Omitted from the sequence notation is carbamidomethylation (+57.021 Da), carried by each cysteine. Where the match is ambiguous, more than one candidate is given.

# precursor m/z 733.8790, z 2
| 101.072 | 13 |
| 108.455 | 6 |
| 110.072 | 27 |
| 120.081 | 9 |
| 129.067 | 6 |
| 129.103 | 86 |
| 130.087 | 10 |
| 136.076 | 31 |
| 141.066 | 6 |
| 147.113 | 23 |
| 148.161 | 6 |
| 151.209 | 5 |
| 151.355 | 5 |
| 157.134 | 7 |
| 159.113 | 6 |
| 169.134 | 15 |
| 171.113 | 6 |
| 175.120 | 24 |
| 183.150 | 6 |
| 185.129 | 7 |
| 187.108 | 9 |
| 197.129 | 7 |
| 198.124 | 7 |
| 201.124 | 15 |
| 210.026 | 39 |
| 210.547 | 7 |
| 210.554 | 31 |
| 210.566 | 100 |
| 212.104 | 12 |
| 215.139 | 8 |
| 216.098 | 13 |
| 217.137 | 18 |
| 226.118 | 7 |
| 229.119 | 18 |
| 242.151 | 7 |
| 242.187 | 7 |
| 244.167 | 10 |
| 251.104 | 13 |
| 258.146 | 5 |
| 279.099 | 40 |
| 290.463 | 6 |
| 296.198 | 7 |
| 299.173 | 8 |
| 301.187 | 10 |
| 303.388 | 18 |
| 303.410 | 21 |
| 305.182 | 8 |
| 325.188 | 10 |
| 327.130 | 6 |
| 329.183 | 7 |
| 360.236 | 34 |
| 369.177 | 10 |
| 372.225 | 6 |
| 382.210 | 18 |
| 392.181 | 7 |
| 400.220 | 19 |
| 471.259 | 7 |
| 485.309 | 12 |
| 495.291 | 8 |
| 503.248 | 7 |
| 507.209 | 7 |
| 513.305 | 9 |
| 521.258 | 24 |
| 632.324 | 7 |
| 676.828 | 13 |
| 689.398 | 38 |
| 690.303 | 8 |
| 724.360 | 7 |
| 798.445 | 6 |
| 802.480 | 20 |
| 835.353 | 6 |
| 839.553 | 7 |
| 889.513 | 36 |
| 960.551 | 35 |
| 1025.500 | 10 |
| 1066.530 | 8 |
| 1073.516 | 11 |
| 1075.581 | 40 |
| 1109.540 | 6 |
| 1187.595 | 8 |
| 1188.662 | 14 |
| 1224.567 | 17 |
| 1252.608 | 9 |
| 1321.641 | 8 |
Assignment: YDIDASLTLDGKR, 0.99
Calculated monoisotopic mass: 1465.7413 Da | Organism: Drosophila melanogaster | Precursor neutral mass: 1465.743 Da | Residues whose order the peaks leave open: Y1-D2, T8-D10, G11-K12
Matched peaks: imm Y (136.076), y1 (175.120), a2 (251.104), b2 (279.099), y3 (360.236), b3 (392.181), b4 (507.209), y6 (689.398), y7 (802.480), y8 (889.513), y9 (960.551), y10 (1075.581), y11 (1188.662)

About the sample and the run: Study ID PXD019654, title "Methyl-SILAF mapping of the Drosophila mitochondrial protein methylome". Sample species: Drosophila melanogaster. Enzyme used for proteolysis: trypsin. Fragmented by HCD.